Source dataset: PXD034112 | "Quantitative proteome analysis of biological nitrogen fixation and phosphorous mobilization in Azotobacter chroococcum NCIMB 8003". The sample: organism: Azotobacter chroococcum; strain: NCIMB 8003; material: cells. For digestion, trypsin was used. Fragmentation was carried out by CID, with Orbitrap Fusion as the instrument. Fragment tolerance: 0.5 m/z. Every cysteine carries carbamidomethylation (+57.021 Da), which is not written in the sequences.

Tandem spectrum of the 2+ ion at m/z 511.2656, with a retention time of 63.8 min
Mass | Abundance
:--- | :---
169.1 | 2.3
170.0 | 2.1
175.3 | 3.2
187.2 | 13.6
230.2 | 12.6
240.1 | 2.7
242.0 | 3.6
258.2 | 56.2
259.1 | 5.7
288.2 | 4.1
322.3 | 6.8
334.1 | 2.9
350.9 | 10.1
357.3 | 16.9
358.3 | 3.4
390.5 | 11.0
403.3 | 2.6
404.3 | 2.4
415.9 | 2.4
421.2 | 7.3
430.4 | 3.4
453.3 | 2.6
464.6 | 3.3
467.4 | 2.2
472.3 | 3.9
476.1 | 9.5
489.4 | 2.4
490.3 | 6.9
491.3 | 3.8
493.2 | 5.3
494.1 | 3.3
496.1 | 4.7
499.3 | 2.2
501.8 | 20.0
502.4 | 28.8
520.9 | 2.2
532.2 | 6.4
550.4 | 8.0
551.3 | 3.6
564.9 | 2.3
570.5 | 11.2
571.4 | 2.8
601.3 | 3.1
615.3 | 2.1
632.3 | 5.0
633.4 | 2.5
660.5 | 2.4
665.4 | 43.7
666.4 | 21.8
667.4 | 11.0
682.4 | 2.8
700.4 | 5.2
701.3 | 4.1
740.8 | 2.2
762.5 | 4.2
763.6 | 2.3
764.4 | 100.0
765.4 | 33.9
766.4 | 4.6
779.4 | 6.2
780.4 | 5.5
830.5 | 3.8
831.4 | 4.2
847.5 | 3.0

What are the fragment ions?
175.3 (y1); 230.2 (a2); 240.1 (b2-H2O); 258.2 (b2); 322.3 (y2); 357.3 (b3); 358.3 (b3 isotope); 421.2 (y3); 472.3 (b4); 476.1 (y7 2+); 502.4 (prec-H2O 2+); 550.4 (y4); 551.3 (y4 isotope); 601.3 (b5); 665.4 (y5); 666.4 (y5 isotope); 682.4 (b6-H2O); 700.4 (b6); 764.4 (y6); 765.4 (y6 isotope); 847.5 (b7)

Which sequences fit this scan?
AWVDEVFR [99%]

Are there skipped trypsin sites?
No site was missed.

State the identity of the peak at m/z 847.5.
The peak at m/z 847.5 is assigned to b7, which represents the first 7 residues (AWVDEVF), charge 1+.

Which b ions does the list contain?
b2, b3, b4, b5, b6 and b7.

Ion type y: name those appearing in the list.
y1, y2, y3, y4, y5, y6 and y7.